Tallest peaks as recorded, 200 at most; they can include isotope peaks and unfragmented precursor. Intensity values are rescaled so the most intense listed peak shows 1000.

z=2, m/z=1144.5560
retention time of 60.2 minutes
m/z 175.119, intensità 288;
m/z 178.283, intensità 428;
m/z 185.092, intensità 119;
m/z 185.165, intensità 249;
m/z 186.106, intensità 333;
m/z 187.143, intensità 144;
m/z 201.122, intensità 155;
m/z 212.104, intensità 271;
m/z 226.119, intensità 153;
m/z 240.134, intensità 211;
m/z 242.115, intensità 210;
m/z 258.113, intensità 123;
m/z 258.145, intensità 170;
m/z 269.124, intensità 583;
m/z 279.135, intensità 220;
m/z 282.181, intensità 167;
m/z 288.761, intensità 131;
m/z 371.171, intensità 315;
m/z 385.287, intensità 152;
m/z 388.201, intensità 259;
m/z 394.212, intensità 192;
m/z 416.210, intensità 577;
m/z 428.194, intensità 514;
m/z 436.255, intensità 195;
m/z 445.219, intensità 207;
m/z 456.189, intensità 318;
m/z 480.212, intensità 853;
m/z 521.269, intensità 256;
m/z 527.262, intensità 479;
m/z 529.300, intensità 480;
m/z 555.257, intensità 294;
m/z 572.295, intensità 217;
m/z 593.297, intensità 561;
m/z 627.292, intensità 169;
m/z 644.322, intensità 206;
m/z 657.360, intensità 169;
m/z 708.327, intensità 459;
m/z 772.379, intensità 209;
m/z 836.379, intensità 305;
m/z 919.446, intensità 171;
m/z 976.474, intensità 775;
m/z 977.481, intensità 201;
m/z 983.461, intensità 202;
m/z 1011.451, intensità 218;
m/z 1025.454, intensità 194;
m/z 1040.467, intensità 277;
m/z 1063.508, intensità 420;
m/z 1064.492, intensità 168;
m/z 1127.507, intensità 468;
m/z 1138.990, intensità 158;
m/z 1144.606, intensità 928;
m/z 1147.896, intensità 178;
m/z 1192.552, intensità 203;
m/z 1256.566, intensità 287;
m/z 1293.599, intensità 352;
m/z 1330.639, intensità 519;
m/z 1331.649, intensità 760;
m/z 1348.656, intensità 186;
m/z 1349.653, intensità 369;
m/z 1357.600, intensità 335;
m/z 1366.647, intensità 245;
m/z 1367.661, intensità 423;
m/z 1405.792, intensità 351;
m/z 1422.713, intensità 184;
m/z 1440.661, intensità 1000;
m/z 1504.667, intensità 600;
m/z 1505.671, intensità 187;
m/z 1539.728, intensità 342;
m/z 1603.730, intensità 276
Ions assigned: y4 (480.212); y5 +I (593.297); y6 +D (708.327); y8 +GA (836.379); y9 +F (983.461); y10 +G (1040.467); y11 +S (1127.507); y12 +E (1256.566); y13 +T (1357.600); y14 +F (1504.667); y15 +V (1603.730); y2-H2O (258.145); y5-CH4SO (529.300); y10-CH4SO (976.474); y11-CH4SO (1063.508); y11-H2O++ (555.257); y12-CH4SO (1192.552); y13-CH4SO (1293.599); y14-CH4SO (1440.661); y15-CH4SO (1539.728); b6-NH3 (521.269); a2 (185.165); int(GPN) (269.124); int(FVF) (394.212); y10-CH4SO M+1 (977.481); y14 M+1 (1505.671)
Possible identities: {"LVGPNGFVFTESGFGADIGM[Oxidation]EK": "fairly confident, 90%"}
Modified residues: oxidation on M20
Precursor error: +6.3 ppm
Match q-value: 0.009
Order not fixed by the main ion series: L1-F7, G15-A16, G19-K22

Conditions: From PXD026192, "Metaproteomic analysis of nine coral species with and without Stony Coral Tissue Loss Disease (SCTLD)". Sample conditions: organism: Meandrina meandrites; material: coral nubbin (tissue with skeleton). Digestion enzyme: trypsin. The spectra were recorded on Orbitrap Fusion Lumos.